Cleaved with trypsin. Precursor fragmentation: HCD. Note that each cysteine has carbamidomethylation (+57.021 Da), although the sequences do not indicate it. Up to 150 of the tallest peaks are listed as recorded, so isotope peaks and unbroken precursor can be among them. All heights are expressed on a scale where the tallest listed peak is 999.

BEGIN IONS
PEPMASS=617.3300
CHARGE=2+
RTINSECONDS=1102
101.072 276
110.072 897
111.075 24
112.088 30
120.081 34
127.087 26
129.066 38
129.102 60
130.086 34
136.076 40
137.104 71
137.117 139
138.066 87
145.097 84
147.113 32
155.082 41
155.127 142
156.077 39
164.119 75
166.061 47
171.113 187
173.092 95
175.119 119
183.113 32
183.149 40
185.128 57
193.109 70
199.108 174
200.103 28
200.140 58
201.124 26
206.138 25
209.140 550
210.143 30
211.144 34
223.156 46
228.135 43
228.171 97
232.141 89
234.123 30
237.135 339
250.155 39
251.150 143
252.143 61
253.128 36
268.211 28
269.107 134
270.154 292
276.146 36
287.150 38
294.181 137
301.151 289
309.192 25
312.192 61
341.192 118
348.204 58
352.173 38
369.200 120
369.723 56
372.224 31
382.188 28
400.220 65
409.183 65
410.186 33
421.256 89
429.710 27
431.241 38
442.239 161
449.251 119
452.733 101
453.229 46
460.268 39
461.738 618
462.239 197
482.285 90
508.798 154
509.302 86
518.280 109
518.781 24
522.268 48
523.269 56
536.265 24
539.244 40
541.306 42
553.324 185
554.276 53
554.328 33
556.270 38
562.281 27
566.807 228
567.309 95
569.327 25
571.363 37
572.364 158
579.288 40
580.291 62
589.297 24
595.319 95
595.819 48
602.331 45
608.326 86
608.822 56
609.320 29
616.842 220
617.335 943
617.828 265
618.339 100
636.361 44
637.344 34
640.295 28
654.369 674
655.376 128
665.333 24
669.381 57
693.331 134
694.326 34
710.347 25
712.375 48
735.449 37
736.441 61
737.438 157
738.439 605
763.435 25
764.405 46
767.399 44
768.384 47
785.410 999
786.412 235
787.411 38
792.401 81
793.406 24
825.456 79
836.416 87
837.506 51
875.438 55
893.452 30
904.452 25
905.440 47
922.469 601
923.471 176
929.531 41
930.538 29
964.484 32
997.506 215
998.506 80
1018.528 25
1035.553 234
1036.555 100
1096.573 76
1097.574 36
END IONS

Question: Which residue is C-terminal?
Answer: R, that is, arginine.

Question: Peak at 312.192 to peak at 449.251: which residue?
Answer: The spacing comes out at 137.059. That corresponds to histidine (H), residue mass 137.059.

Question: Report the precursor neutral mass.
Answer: The m/z less the proton mass (1.00728), all multiplied by 2, is 1232.645 Da.

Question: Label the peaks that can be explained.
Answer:
175.119,y1 +R
232.141,y2 +G
369.200,y3 +H
482.285,y4 +L
553.324,y5 +A
654.369,y6 +T
785.410,y7 +M
922.469,y8 +H
461.738,y8++
1035.553,y9 +L
518.280,y9++
566.807,y10++ +P
199.108,b2 +TP
312.192,b3 +L
449.251,b4 +H
580.291,b5 +M
352.173,y3-NH3
636.361,y6-H2O
637.344,y6-NH3
767.399,y7-H2O
768.384,y7-NH3
904.452,y8-H2O
905.440,y8-NH3
452.733,y8-H2O++
453.229,y8-NH3++
1018.528,y9-NH3
294.181,b3-H2O
431.241,b4-H2O
562.281,b5-H2O
171.113,a2
421.256,a4
608.326,p-H2O++
617.335,p++
145.097,int. TA-CO
155.082,int. TA-H2O
173.092,int. TA
183.149,int. PL-CO
185.128,int. AL
211.144,int. PL
223.156,int. LH-CO
251.150,int. LH
269.107,int. HM
348.204,int. PLH
110.072,immonium H
112.088,immonium R-NH3
111.075,immonium H 13C
462.239,y8++ 13C
518.781,y9++ 13C
554.328,y5 13C
567.309,y10++ 13C
608.822,p-H2O++ 13C
609.320,p-H2O++ 13C2
655.376,y6 13C
786.412,y7 13C
787.411,y7 13C2
923.471,y8 13C
1036.555,y9 13C

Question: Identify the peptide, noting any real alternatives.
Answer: TPLHMTALHGR
Conf.: high, 99%

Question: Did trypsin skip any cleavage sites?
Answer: None.

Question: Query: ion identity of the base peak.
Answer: For m/z 785.410, the assignment is y7: the last 7 residues (MTALHGR), charge 1+.

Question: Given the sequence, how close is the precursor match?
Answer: The computed m/z is 617.3297; the error is therefore +0.5 ppm.

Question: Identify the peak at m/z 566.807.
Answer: The peak at m/z 566.807 is y10++: the last 10 residues (PLHMTALHGR), charge 2+.